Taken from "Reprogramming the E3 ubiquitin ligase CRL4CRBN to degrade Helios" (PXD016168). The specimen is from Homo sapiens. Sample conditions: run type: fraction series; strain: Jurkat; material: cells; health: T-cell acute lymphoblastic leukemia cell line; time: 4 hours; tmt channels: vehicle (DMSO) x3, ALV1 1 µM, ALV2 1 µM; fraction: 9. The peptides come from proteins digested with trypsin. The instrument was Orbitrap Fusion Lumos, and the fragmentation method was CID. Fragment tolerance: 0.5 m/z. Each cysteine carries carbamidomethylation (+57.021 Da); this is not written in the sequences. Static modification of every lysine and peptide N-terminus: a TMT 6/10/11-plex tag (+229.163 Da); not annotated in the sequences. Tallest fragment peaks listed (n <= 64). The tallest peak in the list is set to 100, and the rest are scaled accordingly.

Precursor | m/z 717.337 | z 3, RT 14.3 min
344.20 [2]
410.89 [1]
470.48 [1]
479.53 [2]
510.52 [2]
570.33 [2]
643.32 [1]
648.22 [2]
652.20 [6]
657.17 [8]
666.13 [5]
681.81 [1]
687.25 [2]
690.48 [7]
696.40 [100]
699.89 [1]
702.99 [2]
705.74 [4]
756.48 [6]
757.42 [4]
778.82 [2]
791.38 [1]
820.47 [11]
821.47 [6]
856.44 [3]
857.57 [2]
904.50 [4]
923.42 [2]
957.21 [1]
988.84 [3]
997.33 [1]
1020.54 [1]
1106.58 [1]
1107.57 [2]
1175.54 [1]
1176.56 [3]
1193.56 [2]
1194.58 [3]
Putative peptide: NPEGTQYSSHPQM(+15.99)AAMR
Confidence: 0.60
Runners-up: NPEGTQYSSHPQMAAM(+15.99)R, probability 0.35
Positional isomers that this scan does not fully resolve.
Annotated peaks for the leading candidate:
344.20 [2] unassigned
410.89 [1] unassigned
470.48 [1] unassigned
479.53 [2] y8 2+
510.52 [2] unassigned
570.33 [2] b3
643.32 [1] unassigned
648.22 [2] unassigned
652.20 [6] unassigned
657.17 [8] unassigned
666.13 [5] b10 2+
681.81 [1] unassigned
687.25 [2] unassigned
690.48 [7] unassigned
696.40 [100] unassigned
699.89 [1] unassigned
702.99 [2] unassigned
705.74 [4] unassigned
756.48 [6] unassigned
757.42 [4] unassigned
778.82 [2] unassigned
791.38 [1] unassigned
820.47 [11] y7
821.47 [6] y7 M+1
856.44 [3] b6
857.57 [2] b6 M+1
904.50 [4] unassigned
923.42 [2] b15 2+
957.21 [1] unassigned
988.84 [3] unassigned
997.33 [1] unassigned
1020.54 [1] unassigned
1106.58 [1] unassigned
1107.57 [2] unassigned
1175.54 [1] unassigned
1176.56 [3] b9-NH3
1193.56 [2] b9
1194.58 [3] unassigned